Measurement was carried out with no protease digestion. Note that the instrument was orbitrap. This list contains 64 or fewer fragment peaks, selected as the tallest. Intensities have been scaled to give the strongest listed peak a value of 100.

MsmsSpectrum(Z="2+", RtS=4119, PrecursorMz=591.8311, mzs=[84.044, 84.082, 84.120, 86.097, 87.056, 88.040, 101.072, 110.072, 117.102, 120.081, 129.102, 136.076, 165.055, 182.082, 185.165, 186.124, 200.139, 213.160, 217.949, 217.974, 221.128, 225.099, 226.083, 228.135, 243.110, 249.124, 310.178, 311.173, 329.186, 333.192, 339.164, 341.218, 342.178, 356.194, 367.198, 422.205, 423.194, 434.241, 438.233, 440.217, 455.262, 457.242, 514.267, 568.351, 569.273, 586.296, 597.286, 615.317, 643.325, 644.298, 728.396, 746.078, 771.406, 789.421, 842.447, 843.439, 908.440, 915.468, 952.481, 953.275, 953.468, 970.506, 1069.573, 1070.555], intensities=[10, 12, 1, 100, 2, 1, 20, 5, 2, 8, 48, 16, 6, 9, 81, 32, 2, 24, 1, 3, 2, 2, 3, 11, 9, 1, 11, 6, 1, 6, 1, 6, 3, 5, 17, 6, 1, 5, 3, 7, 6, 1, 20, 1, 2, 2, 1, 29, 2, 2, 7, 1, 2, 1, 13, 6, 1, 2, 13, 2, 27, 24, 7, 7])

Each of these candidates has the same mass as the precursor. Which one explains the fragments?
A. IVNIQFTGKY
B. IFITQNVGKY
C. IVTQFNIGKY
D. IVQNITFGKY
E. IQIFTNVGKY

Candidate D, IVQNITFGKY.

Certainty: 0.99
Fragment matches: imm. Q-NH3 = 84.044; imm. K-NH3 = 84.082; imm. L/I = 86.097; imm. N = 87.056; imm. Q = 101.072; imm. F = 120.081; imm. Y = 136.076; y1 = 182.082; a2 = 185.165; int(GK) = 186.124; int(VQ-CO) = 200.139; b2 = 213.160; int(TF-CO) = 221.128; int(VQ) = 228.135; int(QN) = 243.110; int(TF) = 249.124; y2 = 310.178; int(FGK) = 333.192; b3 = 341.218; int(VQN) = 342.178; y6-NH3++ = 356.194; y3 = 367.198; int(TFGK) = 434.241; b4-NH3 = 438.233; b4 = 455.262; int(QNIT) = 457.242; y4 = 514.267; b5 = 568.351; y5 = 615.317; y6 = 728.396; y7 = 842.447; y8-H2O = 952.481; y8-NH3 = 953.468; y8 = 970.506; y9 = 1069.573